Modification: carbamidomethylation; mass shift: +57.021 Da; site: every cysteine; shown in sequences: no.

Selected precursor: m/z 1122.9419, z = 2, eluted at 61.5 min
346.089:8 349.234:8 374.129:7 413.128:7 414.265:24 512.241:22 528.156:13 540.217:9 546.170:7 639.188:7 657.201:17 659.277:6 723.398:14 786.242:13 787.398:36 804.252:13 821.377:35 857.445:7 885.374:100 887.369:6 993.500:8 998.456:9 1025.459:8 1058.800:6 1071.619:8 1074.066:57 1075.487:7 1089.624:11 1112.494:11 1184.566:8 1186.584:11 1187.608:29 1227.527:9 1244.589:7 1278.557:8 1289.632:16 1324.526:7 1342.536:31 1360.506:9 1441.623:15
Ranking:
* EADDDEEVDDNIPEM[Oxidation]PS[Phospho]PK[Label:2H(4)] (secure)
Modified residues: oxidation on M15, phosphorylation on S17 and a SILAC label on K19; Chemical formula: C87H130[2H]4N21O44PS; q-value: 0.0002; From protein: DNA (cytosine-5)-methyltransferase 1 (DNMT1, P26358); Residues: 698-716; Taxon: Homo sapiens; Stretches of unproven order: E1-D5, V8-D9, P13-E14, P16-K19
Identified fragments:
- int DDD, 346.089
- b4-H2O, 413.128
- y4-H3PO4, 414.265
- y4, 512.241
- b5-H2O, 528.156
- b5, 546.170
- b6-H2O, 657.201
- y5, 659.277
- b7-H2O, 786.242
- y7-H3PO4, 787.398
- b7, 804.252
- y7-CH4SO, 821.377
- y7, 885.374
- y8, 998.456
- y9, 1112.494
- y10, 1227.527
- y11-CH4SO, 1278.557
- b12, 1360.506
- y12, 1441.623

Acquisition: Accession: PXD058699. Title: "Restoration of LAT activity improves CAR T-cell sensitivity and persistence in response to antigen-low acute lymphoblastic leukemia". Biological source: Homo sapiens. Sample conditions: strain: Jurkat (CD22BBz CAR clone) co-incubated with NALM6; material: cells; time: 15 min co-incubation; extract: phosphopeptides (TiO2 and Fe-NTA enrichment); fraction: high pH fraction 5. Digestion of the proteins employed trypsin. Fragment spectra were generated by HCD and measured on Q Exactive HF-X.